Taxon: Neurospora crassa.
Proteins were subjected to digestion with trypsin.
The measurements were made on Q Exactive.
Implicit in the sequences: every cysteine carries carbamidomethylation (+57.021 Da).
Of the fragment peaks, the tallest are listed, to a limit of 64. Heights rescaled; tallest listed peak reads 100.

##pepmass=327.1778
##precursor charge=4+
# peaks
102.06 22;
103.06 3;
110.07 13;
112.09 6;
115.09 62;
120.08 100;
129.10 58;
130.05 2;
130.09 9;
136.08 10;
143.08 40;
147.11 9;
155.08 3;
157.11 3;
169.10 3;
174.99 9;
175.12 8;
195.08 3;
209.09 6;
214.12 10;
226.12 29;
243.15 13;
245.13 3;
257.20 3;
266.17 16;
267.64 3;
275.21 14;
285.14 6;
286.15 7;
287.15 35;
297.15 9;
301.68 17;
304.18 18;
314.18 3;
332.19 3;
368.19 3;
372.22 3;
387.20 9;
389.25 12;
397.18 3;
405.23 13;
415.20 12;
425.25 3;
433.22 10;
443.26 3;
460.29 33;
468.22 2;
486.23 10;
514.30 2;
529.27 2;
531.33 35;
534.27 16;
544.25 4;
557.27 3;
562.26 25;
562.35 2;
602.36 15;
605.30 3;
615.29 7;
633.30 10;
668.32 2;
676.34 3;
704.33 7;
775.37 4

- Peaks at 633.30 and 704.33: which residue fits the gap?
  Observed difference: 71.03. Matching residue: alanine (A). Residue mass: 71.04.

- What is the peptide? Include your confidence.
  FREEAAAAANKK (99%)

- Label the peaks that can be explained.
  102.06 -> Imm-E | 112.09 -> Imm-R-NH3 | 115.09 -> int. AA-CO | 120.08 -> Imm-F | 129.10 -> y1-H2O | 130.09 -> y1-NH3 | 143.08 -> int. AA | 147.11 -> y1 | 214.12 -> int. AAA | 243.15 -> int. NK | 257.20 -> y2-H2O | 266.17 -> y5 2+ | 275.21 -> y2 | 286.15 -> int. RE | 287.15 -> b2-NH3 | 301.68 -> y6 2+ | 304.18 -> b2 | 314.18 -> int. ANK | 372.22 -> y3-NH3 | 387.20 -> b11 3+ | 389.25 -> y3 | 405.23 -> a3 | 415.20 -> b8-NH3 2+ | 433.22 -> b3 | 443.26 -> y4-NH3 | 460.29 -> y4 | 486.23 -> int. REEA | 514.30 -> y5-NH3 | 531.33 -> y5 | 534.27 -> a4 | 544.25 -> b4-H2O | 562.26 -> b4 | 602.36 -> y6 | 605.30 -> a5 | 615.29 -> b5-H2O | 633.30 -> b5 | 704.33 -> b6 | 775.37 -> b7

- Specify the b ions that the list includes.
  b2, b3, b4, b5, b6, b7 and b11.

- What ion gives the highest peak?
  At m/z 120.08 the ion is Imm-F, which denotes the immonium ion of phenylalanine.

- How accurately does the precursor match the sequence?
  That is an error of -1.2 ppm, since the calculated m/z is 327.1782.

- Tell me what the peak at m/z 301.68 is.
  It is y6 2+ at m/z 301.68: the last 6 residues (AAANKK), charge 2+.